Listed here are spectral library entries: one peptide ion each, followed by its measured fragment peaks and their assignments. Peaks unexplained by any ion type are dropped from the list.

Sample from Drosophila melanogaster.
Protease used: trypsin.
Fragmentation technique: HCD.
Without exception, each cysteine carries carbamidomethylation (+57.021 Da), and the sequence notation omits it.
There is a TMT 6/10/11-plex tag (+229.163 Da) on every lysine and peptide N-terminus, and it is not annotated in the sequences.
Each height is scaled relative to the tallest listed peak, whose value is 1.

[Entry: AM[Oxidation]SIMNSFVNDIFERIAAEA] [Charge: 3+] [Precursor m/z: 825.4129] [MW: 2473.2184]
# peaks
120.08, 1.000 imm. F
201.09, 0.297 y2-H2O
202.08, 0.080 internal NS
230.08, 0.066 internal ND
230.17, 0.090 whole tag
249.12, 0.088 internal FE-CO
277.12, 0.154 internal FE
301.21, 0.059 b1
329.15, 0.055 internal VND
471.28, 0.088 b3-CH4SO
535.28, 0.137 b3
584.36, 0.090 b4-CH4SO
648.36, 0.339 b4
715.40, 0.077 b5-CH4SO
779.40, 0.198 b5
829.45, 0.084 b6-CH4SO
893.44, 0.058 b6
906.47, 0.149 y8
916.48, 0.085 b7-CH4SO
962.47, 0.078 b7-H2O
980.48, 0.136 b7
1019.55, 0.104 y9
1134.58, 0.064 y10
1248.63, 0.075 y11
1249.63, 0.105 y11+i
How sure: near certain

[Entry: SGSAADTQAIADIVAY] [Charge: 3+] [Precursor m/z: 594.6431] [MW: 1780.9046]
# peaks
101.07, 0.101 imm. Q
136.08, 1.000 imm. Y
182.08, 0.587 y1
230.11, 0.107 internal SAA
230.17, 0.535 whole tag
300.16, 0.172 internal IAD
461.26, 0.184 b3
504.30, 0.096 a4
532.29, 0.427 b4
603.33, 0.366 b5
718.36, 0.578 b6
819.40, 0.108 b7
947.47, 0.119 b8
1018.50, 0.111 b9
How sure: near certain

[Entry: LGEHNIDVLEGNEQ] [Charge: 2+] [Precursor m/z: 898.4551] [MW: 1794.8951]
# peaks
110.07, 0.497 imm. H
147.08, 0.182 y1
172.07, 0.114 internal GN
230.17, 0.517 whole tag
243.13, 0.080 internal LE
252.11, 0.085 internal HN
258.11, 0.115 y2-H2O
343.25, 0.129 b1
400.28, 0.209 b2
480.22, 0.096 internal HNID
501.32, 0.235 a3
504.77, 0.366 b7²⁺
529.32, 1.000 b3
638.38, 0.080 a4
666.38, 0.471 b4
752.43, 0.125 a5
780.42, 0.352 b5
1008.53, 0.511 b7
How sure: near certain

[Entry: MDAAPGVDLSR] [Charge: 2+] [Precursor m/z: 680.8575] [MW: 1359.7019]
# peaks
112.09, 0.122 imm. R-NH3
158.09, 0.327 y1-NH3
175.12, 0.928 y1
230.17, 1.000 whole tag
258.11, 0.128 internal DAA
369.18, 0.176 internal PGVD
375.24, 0.393 y3
476.24, 0.331 b2
547.28, 0.223 b3
618.31, 0.348 b4
743.41, 0.173 y7
885.48, 0.291 y9
986.48, 0.157 b8
How sure: near certain